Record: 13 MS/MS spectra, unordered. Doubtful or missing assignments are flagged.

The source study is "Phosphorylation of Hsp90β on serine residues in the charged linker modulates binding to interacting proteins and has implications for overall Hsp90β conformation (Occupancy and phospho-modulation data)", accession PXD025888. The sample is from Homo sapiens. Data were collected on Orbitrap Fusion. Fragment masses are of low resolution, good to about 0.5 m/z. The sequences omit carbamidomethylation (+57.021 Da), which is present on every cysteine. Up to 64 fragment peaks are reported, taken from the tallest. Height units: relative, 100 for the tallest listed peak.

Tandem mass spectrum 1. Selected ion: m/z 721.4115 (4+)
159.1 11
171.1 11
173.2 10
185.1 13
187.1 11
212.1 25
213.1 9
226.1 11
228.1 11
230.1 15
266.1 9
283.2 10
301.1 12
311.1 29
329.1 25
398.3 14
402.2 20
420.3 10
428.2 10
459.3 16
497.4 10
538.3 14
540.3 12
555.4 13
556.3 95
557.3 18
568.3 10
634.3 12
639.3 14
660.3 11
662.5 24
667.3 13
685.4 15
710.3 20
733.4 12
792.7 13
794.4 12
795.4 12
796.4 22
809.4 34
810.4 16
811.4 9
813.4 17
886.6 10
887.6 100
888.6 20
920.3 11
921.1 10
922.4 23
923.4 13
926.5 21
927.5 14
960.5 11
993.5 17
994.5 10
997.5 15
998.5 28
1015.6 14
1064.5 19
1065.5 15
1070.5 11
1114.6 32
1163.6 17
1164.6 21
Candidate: AVEMHAAVIAAVK(+8)PLSSSSVLQEPPAK(+8)K(+8) (firm)
Fragment assignments: 459.3: y4, 230.1: y4^2, 556.3: y5, 685.4: y6, 813.4: y7, 926.5: y8, 792.7: y15^2, 171.1: b2, 568.3: b5, 639.3: b6, 710.3: b7, 809.4: b8, 922.4: b9, 993.5: b10, 497.4: b10^2, 1064.5: b11, 1163.6: b12, 1164.6: b23^2, 538.3: y5-18, 667.3: y6-18, 795.4: y7-18, 796.4: y7-17, 557.3: y5 isotope, 810.4: b8 isotope, 923.4: b9 isotope, 927.5: y8 isotope, 994.5: b10 isotope, 1065.5: b11 isotope

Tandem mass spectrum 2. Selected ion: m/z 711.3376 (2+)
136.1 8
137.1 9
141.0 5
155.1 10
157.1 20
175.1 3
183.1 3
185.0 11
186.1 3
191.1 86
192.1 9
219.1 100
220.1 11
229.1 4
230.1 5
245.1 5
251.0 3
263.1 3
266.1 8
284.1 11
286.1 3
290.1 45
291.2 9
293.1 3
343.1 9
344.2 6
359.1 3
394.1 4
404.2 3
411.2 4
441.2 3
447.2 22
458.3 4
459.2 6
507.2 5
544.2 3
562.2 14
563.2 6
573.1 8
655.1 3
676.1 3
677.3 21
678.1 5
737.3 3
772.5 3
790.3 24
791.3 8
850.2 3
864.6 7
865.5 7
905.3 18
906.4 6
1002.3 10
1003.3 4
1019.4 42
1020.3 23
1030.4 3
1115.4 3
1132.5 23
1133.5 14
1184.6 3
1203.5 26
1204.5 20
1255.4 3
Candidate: AFALNDLDDYEK(+8) (firm)
Fragment assignments: 155.1: y1, 284.1: y2, 447.2: y3, 562.2: y4, 677.3: y5, 790.3: y6, 905.3: y7, 1019.4: y8, 1132.5: y9, 1203.5: y10, 219.1: b2, 290.1: b3, 137.1: y1-18, 266.1: y2-18, 544.2: y4-18, 772.5: y6-18, 1002.3: y8-17, 1115.4: y9-17, 191.1: a2, 136.1: immonium Y, 563.2: y4 isotope, 678.1: y5 isotope, 791.3: y6 isotope, 906.4: y7 isotope, 1003.3: y8-17 isotope, 1020.3: y8 isotope, 1133.5: y9 isotope, 1204.5: y10 isotope

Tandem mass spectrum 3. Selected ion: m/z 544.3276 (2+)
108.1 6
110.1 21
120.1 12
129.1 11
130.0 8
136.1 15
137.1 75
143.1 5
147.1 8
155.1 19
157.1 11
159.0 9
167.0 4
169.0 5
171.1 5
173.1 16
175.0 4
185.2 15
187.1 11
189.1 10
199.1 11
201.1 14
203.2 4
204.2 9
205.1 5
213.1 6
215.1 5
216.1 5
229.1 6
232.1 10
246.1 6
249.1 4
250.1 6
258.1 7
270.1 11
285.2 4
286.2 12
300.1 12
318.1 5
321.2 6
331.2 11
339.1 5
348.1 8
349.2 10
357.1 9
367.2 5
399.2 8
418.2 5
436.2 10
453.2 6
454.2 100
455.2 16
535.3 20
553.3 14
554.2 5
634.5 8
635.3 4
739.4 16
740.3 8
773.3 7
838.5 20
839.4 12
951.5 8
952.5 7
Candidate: K(+8)LVWVPSDK(+8) (firm)
Fragment assignments: 155.1: y1, 270.1: y2, 357.1: y3, 454.2: y4, 553.3: y5, 739.4: y6, 838.5: y7, 951.5: y8, 250.1: b2, 349.2: b3, 634.5: b5, 137.1: y1-18, 339.1: y3-18, 436.2: y4-18, 232.1: b2-18, 331.2: b3-18, 321.2: a3, 159.0: immonium W, 455.2: y4 isotope, 554.2: y5 isotope, 635.3: b5 isotope, 740.3: y6 isotope, 839.4: y7 isotope

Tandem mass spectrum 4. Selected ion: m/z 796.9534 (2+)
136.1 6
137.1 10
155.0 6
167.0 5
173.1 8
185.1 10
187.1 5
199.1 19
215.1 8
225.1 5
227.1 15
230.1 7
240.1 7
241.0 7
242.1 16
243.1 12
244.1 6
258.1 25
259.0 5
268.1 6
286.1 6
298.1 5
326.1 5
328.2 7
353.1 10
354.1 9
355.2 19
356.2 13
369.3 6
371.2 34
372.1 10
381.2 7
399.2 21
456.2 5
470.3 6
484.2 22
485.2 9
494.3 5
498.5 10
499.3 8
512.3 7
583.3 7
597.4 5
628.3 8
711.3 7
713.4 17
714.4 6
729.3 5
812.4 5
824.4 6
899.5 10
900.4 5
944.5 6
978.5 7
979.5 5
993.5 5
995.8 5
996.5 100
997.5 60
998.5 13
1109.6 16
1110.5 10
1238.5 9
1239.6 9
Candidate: ILQELPSVSQETLK(+8) (firm)
Fragment assignments: 155.0: y1, 268.1: y2, 369.3: y3, 713.4: y6, 812.4: y7, 899.5: y8, 996.5: y9, 1109.6: y10, 1238.5: y11, 227.1: b2, 355.2: b3, 484.2: b4, 597.4: b5, 137.1: y1-18, 978.5: y9-18, 199.1: a2, 456.2: a4, 485.2: b4 isotope, 714.4: y6 isotope, 900.4: y8 isotope, 997.5: y9 isotope, 1110.5: y10 isotope

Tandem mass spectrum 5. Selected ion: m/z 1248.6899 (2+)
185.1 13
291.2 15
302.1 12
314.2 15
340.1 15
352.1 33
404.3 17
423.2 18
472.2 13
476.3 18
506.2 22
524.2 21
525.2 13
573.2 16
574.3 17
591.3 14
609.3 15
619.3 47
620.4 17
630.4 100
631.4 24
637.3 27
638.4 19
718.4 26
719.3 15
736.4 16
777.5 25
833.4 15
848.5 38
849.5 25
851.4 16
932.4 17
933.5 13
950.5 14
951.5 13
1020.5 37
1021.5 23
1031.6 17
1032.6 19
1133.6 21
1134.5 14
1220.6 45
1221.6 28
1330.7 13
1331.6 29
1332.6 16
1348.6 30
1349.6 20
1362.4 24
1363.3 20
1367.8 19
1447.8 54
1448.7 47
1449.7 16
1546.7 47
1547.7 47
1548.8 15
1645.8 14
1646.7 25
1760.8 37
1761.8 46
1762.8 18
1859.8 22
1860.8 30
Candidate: GFFATLVDVVVQSLGDAFPELK(+8)K(+8) (firm)
Fragment assignments: 291.2: y2, 404.3: y3, 630.4: y5, 777.5: y6, 848.5: y7, 1020.5: y9, 1133.6: y10, 1220.6: y11, 1348.6: y12, 1447.8: y13, 1546.7: y14, 1645.8: y15, 1760.8: y16, 352.1: b3, 423.2: b4, 524.2: b5, 637.3: b6, 736.4: b7, 851.4: b8, 950.5: b9, 1330.7: y12-18, 1331.6: y12-17, 506.2: b5-18, 619.3: b6-18, 718.4: b7-18, 833.4: b8-18, 932.4: b9-18, 1031.6: b10-18, 609.3: a6, 620.4: b6-18 isotope, 631.4: y5 isotope, 719.3: b7-18 isotope, 849.5: y7 isotope, 933.5: b9-18 isotope, 1134.5: y10 isotope, 1221.6: y11 isotope, 1332.6: y12-17 isotope, 1349.6: y12 isotope, 1448.7: y13 isotope, 1547.7: y14 isotope, 1761.8: y16 isotope

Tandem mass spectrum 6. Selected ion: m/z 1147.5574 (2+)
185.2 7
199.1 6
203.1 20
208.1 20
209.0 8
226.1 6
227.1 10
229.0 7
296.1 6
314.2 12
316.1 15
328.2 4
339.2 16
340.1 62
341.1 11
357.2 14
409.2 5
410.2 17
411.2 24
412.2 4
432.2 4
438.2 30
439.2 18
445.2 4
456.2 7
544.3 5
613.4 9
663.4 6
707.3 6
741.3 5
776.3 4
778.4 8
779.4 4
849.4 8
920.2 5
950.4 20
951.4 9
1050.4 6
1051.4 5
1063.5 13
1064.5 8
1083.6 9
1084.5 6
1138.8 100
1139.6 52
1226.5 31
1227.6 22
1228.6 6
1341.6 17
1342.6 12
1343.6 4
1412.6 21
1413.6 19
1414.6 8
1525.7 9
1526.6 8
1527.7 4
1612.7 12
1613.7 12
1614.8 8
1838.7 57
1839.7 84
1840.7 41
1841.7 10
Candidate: QPMVPESLADYITAAYVEMR(+10) (firm)
Fragment assignments: 185.2: y1, 316.1: y2, 445.2: y3, 544.3: y4, 707.3: y5, 778.4: y6, 849.4: y7, 950.4: y8, 1063.5: y9, 1226.5: y10, 1341.6: y11, 1412.6: y12, 1525.7: y13, 1612.7: y14, 1838.7: y16, 1083.6: y19^2, 226.1: b2, 357.2: b3, 456.2: b4, 208.1: b2-18, 339.2: b3-18, 340.1: b3-17, 438.2: b4-18, 1050.4: b10-18, 741.3: a7, 1138.8: precursor-18^2, 779.4: y6 isotope, 951.4: y8 isotope, 1064.5: y9 isotope, 1227.6: y10 isotope, 1342.6: y11 isotope, 1413.6: y12 isotope, 1526.6: y13 isotope, 1613.7: y14 isotope

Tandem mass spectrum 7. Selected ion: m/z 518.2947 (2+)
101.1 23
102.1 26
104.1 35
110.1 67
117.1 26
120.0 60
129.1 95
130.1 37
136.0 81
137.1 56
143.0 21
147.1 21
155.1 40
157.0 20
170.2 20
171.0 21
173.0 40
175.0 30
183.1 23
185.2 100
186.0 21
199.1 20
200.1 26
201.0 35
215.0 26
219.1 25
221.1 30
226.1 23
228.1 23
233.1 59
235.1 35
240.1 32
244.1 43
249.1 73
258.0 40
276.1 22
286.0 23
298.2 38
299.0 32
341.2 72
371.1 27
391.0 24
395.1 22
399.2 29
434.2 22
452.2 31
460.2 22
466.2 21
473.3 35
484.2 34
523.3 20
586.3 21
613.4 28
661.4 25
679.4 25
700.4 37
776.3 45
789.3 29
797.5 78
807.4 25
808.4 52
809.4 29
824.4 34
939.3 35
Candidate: no peptide assigned

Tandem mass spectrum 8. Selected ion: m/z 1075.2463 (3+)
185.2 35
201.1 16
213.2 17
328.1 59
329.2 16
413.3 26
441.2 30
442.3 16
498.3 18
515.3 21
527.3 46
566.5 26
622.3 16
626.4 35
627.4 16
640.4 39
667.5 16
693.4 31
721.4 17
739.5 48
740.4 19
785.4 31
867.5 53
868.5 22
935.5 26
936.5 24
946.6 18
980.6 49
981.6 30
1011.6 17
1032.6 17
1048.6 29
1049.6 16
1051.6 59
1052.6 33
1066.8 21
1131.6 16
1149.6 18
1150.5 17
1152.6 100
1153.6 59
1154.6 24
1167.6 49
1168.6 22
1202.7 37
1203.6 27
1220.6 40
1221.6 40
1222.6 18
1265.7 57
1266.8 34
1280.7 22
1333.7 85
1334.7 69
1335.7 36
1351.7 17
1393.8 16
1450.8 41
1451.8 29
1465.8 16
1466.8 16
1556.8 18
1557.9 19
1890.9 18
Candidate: VLDLHDNQLTALPDDLGQLTALQVLNVER(+10) (firm)
Fragment assignments: 185.2: y1, 413.3: y3, 527.3: y4, 640.4: y5, 739.5: y6, 867.5: y7, 980.6: y8, 1051.6: y9, 1152.6: y10, 1265.7: y11, 1393.8: y12, 1450.8: y13, 1890.9: y17, 213.2: b2, 328.1: b3, 441.2: b4, 693.4: b6, 935.5: b8, 1048.6: b9, 1149.6: b10, 1220.6: b11, 1333.7: b12, 667.5: b12^2, 622.3: y5-18, 721.4: y6-18, 1131.6: b10-18, 566.5: b10-18^2, 1202.7: b11-18, 740.4: y6 isotope, 868.5: y7 isotope, 981.6: y8 isotope, 1049.6: b9 isotope, 1052.6: y9 isotope, 1150.5: b10 isotope, 1153.6: y10 isotope, 1266.8: y11 isotope, 1334.7: b12 isotope, 1451.8: y13 isotope

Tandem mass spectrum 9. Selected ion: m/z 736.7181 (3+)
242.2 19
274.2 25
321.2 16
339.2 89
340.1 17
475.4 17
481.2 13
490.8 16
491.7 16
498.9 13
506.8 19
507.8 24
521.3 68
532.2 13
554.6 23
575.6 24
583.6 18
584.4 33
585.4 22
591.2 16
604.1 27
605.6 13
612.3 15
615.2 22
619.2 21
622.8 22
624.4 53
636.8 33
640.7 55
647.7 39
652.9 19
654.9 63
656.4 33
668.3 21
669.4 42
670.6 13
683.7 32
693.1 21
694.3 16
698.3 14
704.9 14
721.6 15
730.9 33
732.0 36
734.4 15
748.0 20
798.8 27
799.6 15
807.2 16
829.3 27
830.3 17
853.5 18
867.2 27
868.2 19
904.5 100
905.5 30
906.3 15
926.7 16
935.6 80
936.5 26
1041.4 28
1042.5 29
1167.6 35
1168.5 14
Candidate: K(+8)R(+10)NDTVGDHPAQMQHK(+8)PSK(+8) (firm)
Fragment assignments: 242.2: y2, 339.2: y3, 475.4: y4, 612.3: y5, 1167.6: y10, 584.4: y10^2, 652.9: y11^2, 532.2: b4, 904.5: b8, 1041.4: b9, 521.3: b9^2, 669.4: b12^2, 798.8: b14^2, 867.2: b15^2, 935.6: b16^2, 656.4: b17^3, 730.9: precursor-18^3, 905.5: b8 isotope, 1168.5: y10 isotope

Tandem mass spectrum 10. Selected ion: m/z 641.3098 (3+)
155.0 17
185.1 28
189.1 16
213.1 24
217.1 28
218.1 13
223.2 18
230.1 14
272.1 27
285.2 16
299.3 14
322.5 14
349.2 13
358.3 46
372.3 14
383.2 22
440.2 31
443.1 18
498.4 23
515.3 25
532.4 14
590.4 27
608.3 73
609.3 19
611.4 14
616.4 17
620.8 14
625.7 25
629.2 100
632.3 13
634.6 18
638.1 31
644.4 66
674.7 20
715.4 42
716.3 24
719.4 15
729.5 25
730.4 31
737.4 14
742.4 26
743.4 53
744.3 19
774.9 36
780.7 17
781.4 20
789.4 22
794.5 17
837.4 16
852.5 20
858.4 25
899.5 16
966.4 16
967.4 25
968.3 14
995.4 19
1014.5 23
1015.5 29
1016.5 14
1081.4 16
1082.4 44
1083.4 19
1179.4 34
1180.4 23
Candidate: K(+8)R(+10)PDEVPDDDEPAGPMK(+8) (firm)
Fragment assignments: 155.0: y1, 383.2: y3, 440.2: y4, 608.3: y6, 737.4: y7, 852.5: y8, 967.4: y9, 1082.4: y10, 1179.4: y11, 590.4: y11^2, 515.3: b4, 644.4: b5, 322.5: b5^2, 743.4: b6, 719.4: y7-18, 285.2: b2-18, 715.4: a6, 372.3: b6^2 or a3, 609.3: y6 isotope, 744.3: b6 isotope, 968.3: y9 isotope, 1083.4: y10 isotope, 1180.4: y11 isotope

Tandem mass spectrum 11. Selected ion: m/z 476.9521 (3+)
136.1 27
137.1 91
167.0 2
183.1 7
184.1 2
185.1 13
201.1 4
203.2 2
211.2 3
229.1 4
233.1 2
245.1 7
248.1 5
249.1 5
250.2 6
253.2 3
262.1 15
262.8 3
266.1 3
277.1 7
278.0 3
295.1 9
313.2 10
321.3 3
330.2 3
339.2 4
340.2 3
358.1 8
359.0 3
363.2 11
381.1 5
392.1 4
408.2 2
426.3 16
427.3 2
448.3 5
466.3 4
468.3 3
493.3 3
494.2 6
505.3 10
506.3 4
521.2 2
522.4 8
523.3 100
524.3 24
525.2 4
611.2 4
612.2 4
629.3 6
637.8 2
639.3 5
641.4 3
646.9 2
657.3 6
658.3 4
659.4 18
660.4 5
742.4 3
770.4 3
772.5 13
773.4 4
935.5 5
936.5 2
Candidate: K(+8)EDLYLK(+8)PIQR(+10) (firm)
Fragment assignments: 185.1: y1, 313.2: y2, 426.3: y3, 523.3: y4, 262.1: y4^2, 659.4: y5, 330.2: y5^2, 772.5: y6, 935.5: y7, 468.3: y7^2, 646.9: y10^2, 266.1: b2, 381.1: b3, 494.2: b4, 657.3: b5, 770.4: b6, 167.0: y1-18, 295.1: y2-18, 408.2: y3-18, 505.3: y4-18, 249.1: b2-17, 363.2: b3-18, 639.3: b5-18, 136.1: immonium Y, 427.3: y3 isotope, 524.3: y4 isotope, 660.4: y5 isotope, 773.4: y6 isotope, 936.5: y7 isotope

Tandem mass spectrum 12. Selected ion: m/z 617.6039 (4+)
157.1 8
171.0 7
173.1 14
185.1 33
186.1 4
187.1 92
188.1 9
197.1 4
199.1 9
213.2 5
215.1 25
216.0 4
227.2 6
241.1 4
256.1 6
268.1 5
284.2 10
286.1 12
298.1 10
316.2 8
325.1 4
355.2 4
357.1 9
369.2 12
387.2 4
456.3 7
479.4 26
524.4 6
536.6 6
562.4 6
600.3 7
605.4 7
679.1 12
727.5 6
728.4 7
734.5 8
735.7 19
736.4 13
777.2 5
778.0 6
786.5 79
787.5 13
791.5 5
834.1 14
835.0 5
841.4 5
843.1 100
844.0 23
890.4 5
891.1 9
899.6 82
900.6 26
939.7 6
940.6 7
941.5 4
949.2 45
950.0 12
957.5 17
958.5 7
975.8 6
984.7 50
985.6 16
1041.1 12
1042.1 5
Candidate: TLTAIAVILTNFHDGR(+10)PLPIER(+10) (firm)
Fragment assignments: 185.1: y1, 524.4: y4, 734.5: y6, 957.5: y8, 479.4: y8^2, 679.1: y11^2, 735.7: y12^2, 786.5: y13^2, 843.1: y14^2, 899.6: y15^2, 949.2: y16^2, 984.7: y17^2, 1041.1: y18^2, 215.1: b2, 316.2: b3, 387.2: b4, 286.1: b6^2, 834.1: y14-18^2, 197.1: b2-18, 298.1: b3-18, 369.2: b4-18, 187.1: a2, 958.5: y8 isotope

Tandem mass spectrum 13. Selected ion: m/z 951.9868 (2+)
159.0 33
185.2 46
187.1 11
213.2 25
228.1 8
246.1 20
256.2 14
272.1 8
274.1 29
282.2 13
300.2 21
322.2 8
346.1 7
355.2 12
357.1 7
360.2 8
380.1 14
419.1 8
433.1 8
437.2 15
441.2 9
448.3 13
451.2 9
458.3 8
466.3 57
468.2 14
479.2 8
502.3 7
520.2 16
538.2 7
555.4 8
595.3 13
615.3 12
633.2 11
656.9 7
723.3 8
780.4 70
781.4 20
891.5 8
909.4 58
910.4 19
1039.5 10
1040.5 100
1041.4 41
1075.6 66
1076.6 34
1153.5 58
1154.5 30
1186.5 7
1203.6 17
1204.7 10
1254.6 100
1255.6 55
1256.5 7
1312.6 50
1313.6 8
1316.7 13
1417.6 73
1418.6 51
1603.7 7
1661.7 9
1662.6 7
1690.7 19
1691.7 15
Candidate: LVSWYTLMEGQEPIAR(+10) (firm)
Fragment assignments: 256.2: y2, 466.3: y4, 595.3: y5, 723.3: y6, 780.4: y7, 909.4: y8, 1040.5: y9, 1153.5: y10, 1254.6: y11, 1417.6: y12, 1603.7: y13, 1690.7: y14, 213.2: b2, 300.2: b3, 448.3: y4-18, 891.5: y8-18, 282.2: b3-18, 468.2: b4-18, 272.1: a3, 458.3: a4, 185.2: a2 or y1, 159.0: immonium W, 781.4: y7 isotope, 910.4: y8 isotope, 1041.4: y9 isotope, 1154.5: y10 isotope, 1255.6: y11 isotope, 1418.6: y12 isotope, 1691.7: y14 isotope